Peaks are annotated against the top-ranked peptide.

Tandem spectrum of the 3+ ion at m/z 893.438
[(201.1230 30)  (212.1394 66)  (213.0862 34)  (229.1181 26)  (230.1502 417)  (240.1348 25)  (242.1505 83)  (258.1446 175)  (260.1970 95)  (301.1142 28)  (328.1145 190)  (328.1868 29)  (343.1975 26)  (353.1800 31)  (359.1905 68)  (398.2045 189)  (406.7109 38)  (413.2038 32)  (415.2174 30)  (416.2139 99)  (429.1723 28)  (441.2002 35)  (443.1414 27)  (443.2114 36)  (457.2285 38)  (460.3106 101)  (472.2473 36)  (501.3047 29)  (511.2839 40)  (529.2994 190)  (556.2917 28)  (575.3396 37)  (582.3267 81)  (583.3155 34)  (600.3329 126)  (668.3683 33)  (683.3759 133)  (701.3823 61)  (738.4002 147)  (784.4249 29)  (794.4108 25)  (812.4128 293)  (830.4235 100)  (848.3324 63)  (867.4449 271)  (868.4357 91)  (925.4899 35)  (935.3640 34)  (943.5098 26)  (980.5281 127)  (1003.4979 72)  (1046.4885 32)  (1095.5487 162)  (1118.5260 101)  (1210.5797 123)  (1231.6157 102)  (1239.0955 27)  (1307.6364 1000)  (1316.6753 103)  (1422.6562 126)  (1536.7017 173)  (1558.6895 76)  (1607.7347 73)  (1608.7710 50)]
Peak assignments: 260.1970 [y2], 460.3106 [y4], 575.3396 [y5], 738.4002 [y6], 867.4449 [y7], 980.5281 [y8], 1095.5487 [y9], 1210.5797 [y10], 1307.6364 [y11], 1422.6562 [y12], 1536.7017 [y13], 1607.7347 [y14], 258.1446 [b2], 359.1905 [b3], 416.2139 [b4], 529.2994 [b5], 600.3329 [b6], 701.3823 [b7], 830.4235 [b8], 943.5098 [b9], 240.1348 [b2-H2O], 398.2045 [b4-H2O], 511.2839 [b5-H2O], 582.3267 [b6-H2O], 683.3759 [b7-H2O], 812.4128 [b8-H2O], 925.4899 [b9-H2O], 230.1502 [a2], 501.3047 [a5], 201.1230 [internal SI], 213.0862 [internal DP], 229.1181 [internal DI], 242.1505 [internal LQ], 301.1142 [internal AND], 328.1145 [internal DPD], 343.1975 [internal TGLA], 415.2174 [internal LATE], 429.1723 [internal QAND], 441.2002 [internal PDDI], 443.1414 [internal DPDD]
Sequence: (cam)-SLTGLATELQANDPDDIEYDSIIK, probability 0.70; or anything else, probability 0.30
Measured neutral mass: 2677.292 Da

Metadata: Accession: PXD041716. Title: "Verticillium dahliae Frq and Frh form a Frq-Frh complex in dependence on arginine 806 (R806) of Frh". Organism: Verticillium dahliae JR2. Experimental condition: strain: JR2; material: mycelium; medium: simulated xylem medium; time: 2 days; extract: GFP pull-down eluate. Peptides were generated by digestion with trypsin. MS instrument: Q Exactive HF. Where isotope peaks gave a fragment's charge, it was converted to its singly charged m/z.